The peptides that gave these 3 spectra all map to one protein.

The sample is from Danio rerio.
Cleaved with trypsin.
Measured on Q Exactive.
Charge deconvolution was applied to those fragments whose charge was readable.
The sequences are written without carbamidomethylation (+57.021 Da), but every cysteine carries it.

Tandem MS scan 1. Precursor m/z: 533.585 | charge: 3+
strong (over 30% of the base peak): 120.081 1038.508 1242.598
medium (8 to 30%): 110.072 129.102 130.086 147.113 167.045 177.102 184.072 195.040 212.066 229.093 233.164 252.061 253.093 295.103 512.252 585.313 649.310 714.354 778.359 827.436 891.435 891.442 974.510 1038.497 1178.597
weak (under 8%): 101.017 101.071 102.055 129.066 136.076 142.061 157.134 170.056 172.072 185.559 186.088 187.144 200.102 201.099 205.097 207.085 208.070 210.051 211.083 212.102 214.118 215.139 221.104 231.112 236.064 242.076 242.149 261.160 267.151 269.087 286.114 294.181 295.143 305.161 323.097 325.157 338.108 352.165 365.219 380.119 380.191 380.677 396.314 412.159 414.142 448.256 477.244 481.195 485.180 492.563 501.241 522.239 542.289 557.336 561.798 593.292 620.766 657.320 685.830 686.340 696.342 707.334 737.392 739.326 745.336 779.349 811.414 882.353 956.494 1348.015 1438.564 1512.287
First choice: NNGAGFFLEHM(ox)AFK
Match probability: 99%
Peaks accounted for: 101.071 = int. GA-CO | 102.055 = imm(E) | 110.072 = imm(H) | 120.081 = imm(F) | 129.066 = int. GA | 129.102 = y1-H2O | 130.086 = y1-NH3 | 147.113 = y1 | 172.072 = int. NG | 177.102 = int. GF-CO | 186.088 = int. GAG | 201.099 = a2 | 205.097 = int. GF | 211.083 = b2-H2O | 212.066 = b2-NH3 | 229.093 = b2 | 233.164 = int. FL-CO | 261.160 = int. FL | 267.151 = int. FF-CO | 269.087 = b3-NH3 | 286.114 = b3 | 294.181 = y2 | 295.143 = int. FF | 325.157 = y5^2+ | 352.165 = int. GFF | 365.219 = y3 | 380.191 = int. LEH | 380.677 = y6-H2O^2+ | 414.142 = int. EHM(ox) | 448.256 = y4-CH4SO | 485.180 = int. EHM(ox)A | 512.252 = y4 | 585.313 = y5-CH4SO | 593.292 = y9^2+ | 649.310 = y5 | 657.320 = y11^2+ | 685.830 = y12^2+ | 714.354 = y6-CH4SO | 778.359 = y6 | 827.436 = y7-CH4SO | 891.442 = y7 | 974.510 = y8-CH4SO | 1038.508 = y8 | 1178.597 = y10-CH4SO | 1242.598 = y10

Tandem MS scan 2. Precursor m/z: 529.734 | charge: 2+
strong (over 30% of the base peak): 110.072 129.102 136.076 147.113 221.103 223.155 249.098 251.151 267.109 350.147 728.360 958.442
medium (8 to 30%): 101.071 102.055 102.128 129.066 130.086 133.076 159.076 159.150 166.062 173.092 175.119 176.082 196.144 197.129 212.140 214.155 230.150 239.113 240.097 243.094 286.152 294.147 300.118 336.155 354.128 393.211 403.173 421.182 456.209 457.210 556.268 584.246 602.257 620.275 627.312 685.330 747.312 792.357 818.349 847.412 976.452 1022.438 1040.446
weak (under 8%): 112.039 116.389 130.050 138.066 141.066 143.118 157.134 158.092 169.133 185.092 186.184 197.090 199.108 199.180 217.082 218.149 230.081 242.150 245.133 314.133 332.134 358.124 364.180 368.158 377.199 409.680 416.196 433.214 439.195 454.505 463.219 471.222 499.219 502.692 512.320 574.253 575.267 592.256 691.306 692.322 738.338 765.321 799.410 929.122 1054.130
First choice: EHTAYYM(ox)K
Match probability: 99%
Peaks accounted for: 102.055 = a1 | 110.072 = imm(H) | 129.102 = y1-H2O | 130.086 = y1-NH3 | 136.076 = imm(Y) | 147.113 = y1 | 230.150 = y2-CH4SO | 239.113 = a2 | 249.098 = b2-H2O | 267.109 = b2 | 294.147 = y2 | 336.155 = int. TAY | 350.147 = b3-H2O | 368.158 = b3 | 393.211 = y3-CH4SO | 421.182 = b4-H2O | 439.195 = b4 | 456.209 = y7-H2O^2+ | 457.210 = y3 | 499.219 = int. TAYY | 584.246 = b5-H2O | 602.257 = b5 | 620.275 = y4 | 627.312 = y5-CH4SO | 691.306 = y5 | 728.360 = y6-CH4SO | 747.312 = b6-H2O | 765.321 = b6 | 792.357 = y6

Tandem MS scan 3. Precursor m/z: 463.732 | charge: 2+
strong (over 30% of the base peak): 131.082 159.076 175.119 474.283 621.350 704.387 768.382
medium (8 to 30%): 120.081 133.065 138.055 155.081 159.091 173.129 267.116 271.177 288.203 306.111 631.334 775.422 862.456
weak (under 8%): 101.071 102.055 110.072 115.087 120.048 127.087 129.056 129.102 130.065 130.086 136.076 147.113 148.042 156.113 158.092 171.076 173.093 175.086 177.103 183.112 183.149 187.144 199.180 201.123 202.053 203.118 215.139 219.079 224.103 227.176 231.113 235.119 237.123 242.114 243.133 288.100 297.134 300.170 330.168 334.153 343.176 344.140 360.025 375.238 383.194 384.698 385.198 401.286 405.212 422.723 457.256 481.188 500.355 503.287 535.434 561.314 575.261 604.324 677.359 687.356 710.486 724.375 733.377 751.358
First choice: SAM(ox)FWLR
Match probability: 99%
Peaks accounted for: 120.081 = imm(F) | 131.082 = a2 | 158.092 = y1-NH3 | 159.076 = b2 | 159.091 = imm(W) | 175.119 = y1 | 219.079 = int. AM(ox) | 242.114 = b3-CH4SO | 271.177 = y2-NH3 | 288.100 = b3-H2O | 288.203 = y2 | 300.170 = int. WL | 306.111 = b3 | 334.153 = int. FW | 384.698 = y5^2+ | 457.256 = y3-NH3 | 474.283 = y3 | 481.188 = int. M(ox)FW | 575.261 = b5-CH4SO | 604.324 = y4-NH3 | 621.350 = y4 | 704.387 = y5-CH4SO | 751.358 = y5-NH3 | 768.382 = y5 | 775.422 = y6-CH4SO

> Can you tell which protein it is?
Mitochondrial-processing peptidase subunit beta (uqcrc1, Q6PBH6).

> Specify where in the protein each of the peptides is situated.
NNGAGFFLEHMAFK (80-93), EHTAYYMK (121-128), SAMFWLR (467-473).

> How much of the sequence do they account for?
Sequence coverage is 6% (29 of 474 residues).